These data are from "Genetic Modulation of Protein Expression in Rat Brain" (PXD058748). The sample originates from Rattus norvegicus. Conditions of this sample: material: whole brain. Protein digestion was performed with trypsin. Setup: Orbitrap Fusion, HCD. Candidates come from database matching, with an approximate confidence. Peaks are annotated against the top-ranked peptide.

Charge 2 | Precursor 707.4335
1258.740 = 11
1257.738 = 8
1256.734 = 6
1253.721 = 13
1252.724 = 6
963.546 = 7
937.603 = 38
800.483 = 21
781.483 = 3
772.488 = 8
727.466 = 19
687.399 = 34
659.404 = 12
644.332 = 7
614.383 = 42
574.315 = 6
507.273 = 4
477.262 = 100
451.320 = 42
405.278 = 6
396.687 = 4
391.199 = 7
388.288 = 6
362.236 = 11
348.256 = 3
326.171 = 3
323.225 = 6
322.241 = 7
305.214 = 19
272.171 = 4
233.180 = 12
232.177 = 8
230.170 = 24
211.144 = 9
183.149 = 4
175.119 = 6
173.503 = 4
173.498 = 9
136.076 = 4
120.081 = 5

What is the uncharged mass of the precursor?
A neutral mass of 1412.852 Da follows from (m/z − 1.00728) × 2.

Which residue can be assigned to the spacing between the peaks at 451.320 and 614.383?
Observed 163.063, residue mass 163.063, matched to tyrosine (Y).

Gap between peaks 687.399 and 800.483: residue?
Difference 113.084, in line with leucine or isoleucine (L/I) (residue mass 113.084).

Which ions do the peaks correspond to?
477.262 b2+, 451.320 y1+, 614.383 y2+, 937.603 y5+, 687.399 b4+, 800.483 b5+, 305.214 tag ion, 727.466 y3+, 659.404 a4+, 362.236 b1+, 211.144 internal-PL, 772.488 a5+, 963.546 b6+, 574.315 b3+, 136.076 imm Y, 183.149 internal-PL-CO, 326.171 internal-DPL

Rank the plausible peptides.
#1 (+304.21)-GDPLIYK(+304.21) (very strong)